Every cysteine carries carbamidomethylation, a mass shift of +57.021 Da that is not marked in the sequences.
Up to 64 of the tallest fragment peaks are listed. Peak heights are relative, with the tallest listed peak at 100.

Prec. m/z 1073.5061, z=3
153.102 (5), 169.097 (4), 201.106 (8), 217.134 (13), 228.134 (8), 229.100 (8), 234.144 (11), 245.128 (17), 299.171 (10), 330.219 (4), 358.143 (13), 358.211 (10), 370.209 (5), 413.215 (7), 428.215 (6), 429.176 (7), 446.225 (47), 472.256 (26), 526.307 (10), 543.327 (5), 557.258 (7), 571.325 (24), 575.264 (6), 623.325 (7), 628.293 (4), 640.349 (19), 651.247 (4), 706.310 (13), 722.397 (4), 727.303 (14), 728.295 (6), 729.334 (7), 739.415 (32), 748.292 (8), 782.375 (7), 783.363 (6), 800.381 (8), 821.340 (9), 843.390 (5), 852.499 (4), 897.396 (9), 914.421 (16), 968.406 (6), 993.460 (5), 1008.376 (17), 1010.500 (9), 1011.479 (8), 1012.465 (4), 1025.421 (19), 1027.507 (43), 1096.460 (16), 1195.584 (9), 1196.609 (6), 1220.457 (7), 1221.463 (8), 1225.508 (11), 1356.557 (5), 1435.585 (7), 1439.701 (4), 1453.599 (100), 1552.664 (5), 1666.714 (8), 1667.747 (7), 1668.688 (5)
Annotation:
234.144  y2 +SK
446.225  y4 +PD
575.264  y5 +E
706.310  y6 +M
821.340  y7 +D
968.406  y8 +F
1025.421  y9 +G
1096.460  y10 +A
1225.508  y11 +E
1356.557  y12 +M
1453.599  y13 +P
727.303  y13²⁺
1552.664  y14 +V
1666.714  y15 +N
1012.465  y18²⁺ +PFI
299.171  b3 +ALN
370.209  b4 +A
628.293  b6 +EE
729.334  b7 +T
800.381  b8 +A
914.421  b9 +N
1027.507  b10 +I
1195.584  b12 +PA
1439.701  b14 +PF
428.215  y4-H2O
557.258  y5-H2O
1435.585  y13-H2O
782.375  b8-H2O
783.363  b8-NH3
897.396  b9-NH3
169.097  int PA
201.106  int PM-CO
217.134  int PF-CO
228.134  int LN
229.100  int PM
245.128  int PF
358.143  int PME
358.211  int PFI
413.215  int PAPF
472.256  int PFIN
571.325  int PFINV
640.349  int PAPFIN
Assignment: ALNAEETANIPAPFINVPMEAGFDMEPDSK
P(correct): 99%
Mods: none
Theoretical neutral mass: 3217.4948 Da
Precursor mass error: +0.5 ppm
Matched intensity: 77%
Backbone bonds with an ion: 22 of 29
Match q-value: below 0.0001
Protein: Uncharacterized protein (Bd2386, Q6MKK2)
Taxon: Bdellovibrio bacteriovorus
Residues the ladder does not order: A1-N3, P11-A12, P13-F14, P27-D28, S29-K30

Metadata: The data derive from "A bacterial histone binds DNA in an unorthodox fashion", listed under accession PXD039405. Sample details: organism: Bdellovibrio bacteriovorus; material: cells; extract: whole cell extract; method: Q Exactive, HCD, 120 min gradient. Enzyme used for proteolysis: trypsin. Note that fragmentation was by HCD.